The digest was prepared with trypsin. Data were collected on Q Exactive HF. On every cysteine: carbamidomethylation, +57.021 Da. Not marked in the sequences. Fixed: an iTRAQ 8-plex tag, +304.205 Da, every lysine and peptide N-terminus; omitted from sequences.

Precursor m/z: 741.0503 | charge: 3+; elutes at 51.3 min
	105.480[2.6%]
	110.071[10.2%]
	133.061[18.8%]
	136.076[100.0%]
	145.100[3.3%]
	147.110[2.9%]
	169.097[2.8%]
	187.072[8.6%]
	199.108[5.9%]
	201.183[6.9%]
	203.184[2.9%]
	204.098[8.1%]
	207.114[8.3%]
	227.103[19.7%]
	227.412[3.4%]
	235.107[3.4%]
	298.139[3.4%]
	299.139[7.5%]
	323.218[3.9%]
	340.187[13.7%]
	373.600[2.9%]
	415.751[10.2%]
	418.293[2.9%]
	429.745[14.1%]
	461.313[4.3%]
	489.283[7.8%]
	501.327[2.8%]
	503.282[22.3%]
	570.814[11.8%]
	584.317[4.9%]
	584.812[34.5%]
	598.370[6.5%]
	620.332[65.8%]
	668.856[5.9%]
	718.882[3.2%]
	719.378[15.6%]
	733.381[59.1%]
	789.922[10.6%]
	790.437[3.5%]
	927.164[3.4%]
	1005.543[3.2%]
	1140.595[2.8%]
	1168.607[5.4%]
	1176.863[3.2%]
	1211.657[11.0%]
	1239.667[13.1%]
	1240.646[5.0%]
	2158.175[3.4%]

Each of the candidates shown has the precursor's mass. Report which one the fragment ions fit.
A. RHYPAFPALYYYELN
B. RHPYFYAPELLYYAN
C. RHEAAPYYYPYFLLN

It is B, RHPYFYAPELLYYAN.

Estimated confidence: 0.99
Fragment ions:
| m/z | ion |
|---|---|
| 133.061 | y1 +N |
| 204.098 | y2 +A |
| 461.313 | b1 +R |
| 598.370 | b2 +H |
| 429.745 | b4^2 +PY |
| 1005.543 | b5 +F |
| 503.282 | b5^2 |
| 1168.607 | b6 +Y |
| 584.812 | b6^2 |
| 1239.667 | b7 +A |
| 620.332 | b7^2 |
| 668.856 | b8^2 +P |
| 733.381 | b9^2 +E |
| 789.922 | b10^2 +L |
| 187.072 | y2-NH3 |
| 1211.657 | a7 |
| 169.097 | internal AP |
| 199.108 | internal PE-CO |
| 207.114 | internal YA-CO |
| 227.103 | internal PE |
| 235.107 | internal YA |
| 298.139 | internal APE |
| 340.187 | internal PEL |
| 110.071 | immonium H |
| 136.076 | immonium Y |